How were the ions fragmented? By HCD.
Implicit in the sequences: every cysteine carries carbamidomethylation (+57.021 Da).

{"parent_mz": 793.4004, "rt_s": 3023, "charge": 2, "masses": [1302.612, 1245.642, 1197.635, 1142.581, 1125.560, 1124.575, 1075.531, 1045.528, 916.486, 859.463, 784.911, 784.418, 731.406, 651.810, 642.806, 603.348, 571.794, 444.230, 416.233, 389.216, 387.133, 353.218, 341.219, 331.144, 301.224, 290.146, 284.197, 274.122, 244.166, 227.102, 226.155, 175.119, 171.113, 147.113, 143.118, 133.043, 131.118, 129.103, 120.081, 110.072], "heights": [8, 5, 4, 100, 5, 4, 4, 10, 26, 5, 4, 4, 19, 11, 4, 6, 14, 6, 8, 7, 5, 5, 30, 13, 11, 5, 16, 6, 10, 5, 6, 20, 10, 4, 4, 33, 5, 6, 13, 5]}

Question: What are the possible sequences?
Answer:
- LGLCPEGQGATLVDR: 90%

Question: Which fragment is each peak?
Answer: immonium C(cam) (133.043), a2 (143.118), b2 (171.113), y1 (175.119), PE internal (227.102), LC internal (274.122), b3 (284.197), y2 (290.146), GLC internal (331.144), CPE internal (387.133), y3 (389.216), a4 (416.233), b4 (444.230), y11++ (571.794), y5 (603.348), y12-H2O++ (642.806), y12++ (651.810), y7 (731.406), y8 (859.463), y9 (916.486), y10 (1045.528), y11-H2O (1124.575), y11-NH3 (1125.560), y11 (1142.581), y12 (1302.612)

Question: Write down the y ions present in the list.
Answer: y1, y2, y3, y5, y7, y8, y9, y10, y11 and y12.

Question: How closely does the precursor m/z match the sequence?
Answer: Calculated m/z: 793.4038; error: -4.3 ppm.

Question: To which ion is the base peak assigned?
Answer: It is y11 at m/z 1142.581: the last 11 residues (PEGQGATLVDR), charge 1+.